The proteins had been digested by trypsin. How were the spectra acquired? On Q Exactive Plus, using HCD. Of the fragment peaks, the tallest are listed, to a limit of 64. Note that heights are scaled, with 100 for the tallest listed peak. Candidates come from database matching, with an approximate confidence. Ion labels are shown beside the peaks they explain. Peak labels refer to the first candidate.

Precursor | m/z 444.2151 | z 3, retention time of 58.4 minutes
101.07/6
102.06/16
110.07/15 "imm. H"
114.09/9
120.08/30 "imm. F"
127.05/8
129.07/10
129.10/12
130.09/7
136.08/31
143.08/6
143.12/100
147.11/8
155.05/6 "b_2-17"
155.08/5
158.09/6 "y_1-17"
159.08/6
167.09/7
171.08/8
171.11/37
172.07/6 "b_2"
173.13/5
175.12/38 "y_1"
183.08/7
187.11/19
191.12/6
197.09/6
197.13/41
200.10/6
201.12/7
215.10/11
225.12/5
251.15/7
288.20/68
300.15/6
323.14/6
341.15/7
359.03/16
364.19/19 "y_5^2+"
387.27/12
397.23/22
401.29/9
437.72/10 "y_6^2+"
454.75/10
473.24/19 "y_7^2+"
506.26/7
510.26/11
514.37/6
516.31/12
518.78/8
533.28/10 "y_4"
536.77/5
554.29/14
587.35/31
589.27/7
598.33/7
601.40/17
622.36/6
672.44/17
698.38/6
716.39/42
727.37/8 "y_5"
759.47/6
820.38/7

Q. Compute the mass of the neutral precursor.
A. In daltons, 1329.623, from (m/z − 1.00728) × 3.

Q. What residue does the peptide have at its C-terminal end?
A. Arginine (R).

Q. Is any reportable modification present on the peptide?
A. Yes. Present: carbamidomethylation on H7.

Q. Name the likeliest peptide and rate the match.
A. GNDVAFH(cam)FNPR
Confidence in the match: 0.90
Other contenders: nothing close

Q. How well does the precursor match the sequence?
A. theoretical_mz=444.2144; error=+1.5 ppm.

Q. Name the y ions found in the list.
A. y1, y4, y5, y6 and y7.

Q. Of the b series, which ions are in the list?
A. b2.

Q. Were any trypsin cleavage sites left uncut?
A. No.